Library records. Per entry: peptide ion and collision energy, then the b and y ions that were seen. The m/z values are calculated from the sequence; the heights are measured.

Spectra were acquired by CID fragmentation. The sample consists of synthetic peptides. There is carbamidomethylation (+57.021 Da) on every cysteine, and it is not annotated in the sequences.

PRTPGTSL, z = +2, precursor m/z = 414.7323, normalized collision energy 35
132.102 ... 15 y1
219.134 ... 57 y2
254.161 ... 15 b2
255.145 ... 3 b5++
305.669 ... 11 b6++
320.182 ... 4 y3
349.185 ... 100 b7++
355.209 ... 28 b3
366.206 ... 2 y7++
377.203 ... 1 y4
474.256 ... 25 y5
509.283 ... 11 b5
575.304 ... 16 y6
610.331 ... 79 b6
697.363 ... 42 b7
731.405 ... 3 y7

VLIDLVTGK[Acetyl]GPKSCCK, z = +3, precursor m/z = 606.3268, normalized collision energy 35
213.160 ... 8 b2
326.244 ... 3 b3
418.691 ... 22 y7++
441.271 ... 6 b4
503.744 ... 1 y8++
532.255 ... 13 y9++
554.355 ... 7 b5
568.340 ... 1 b11++
582.779 ... 21 y10++
632.387 ... 24 b12++
653.423 ... 5 b6
682.301 ... 2 y5
688.855 ... 14 y12++
746.368 ... 29 y13++
754.471 ... 3 b7
802.910 ... 100 y14++
859.452 ... 6 y15++
981.598 ... 3 b9

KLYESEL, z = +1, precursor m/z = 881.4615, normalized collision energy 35
348.177 ... 7 y3
405.250 ... 13 b3
477.219 ... 2 y4
534.292 ... 26 b4
621.324 ... 21 b5
640.282 ... 20 y5
750.367 ... 100 b6
753.367 ... 9 y6

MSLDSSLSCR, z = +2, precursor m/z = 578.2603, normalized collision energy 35
175.119 ... 18 y1
219.080 ... 20 b2
311.652 ... 1 y5++
332.164 ... 9 b3
335.150 ... 10 y2
412.682 ... 2 y7++
422.182 ... 49 y3
447.191 ... 32 b4
469.224 ... 39 y8++
512.740 ... 20 y9++
534.223 ... 53 b5
535.266 ... 26 y4
621.255 ... 7 b6
622.298 ... 29 y5
709.330 ... 46 y6
734.339 ... 8 b7
821.371 ... 4 b8
824.357 ... 100 y7
937.441 ... 62 y8
981.402 ... 6 b9
1024.473 ... 26 y9

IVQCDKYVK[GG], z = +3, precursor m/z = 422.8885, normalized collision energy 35
180.616 ... 1 y2++
213.160 ... 25 b2
261.156 ... 29 y1
262.147 ... 5 y3++
326.195 ... 1 y4++
341.218 ... 4 b3
360.224 ... 9 y2
372.689 ... 3 b6++
383.708 ... 2 y5++
454.221 ... 5 b7++
463.724 ... 12 y6++
501.249 ... 1 b4
503.755 ... 5 b8++
523.287 ... 4 y3
527.753 ... 100 y7++
577.287 ... 61 y8++
616.276 ... 2 b5
744.371 ... 3 b6
766.409 ... 1 y5
907.434 ... 4 b7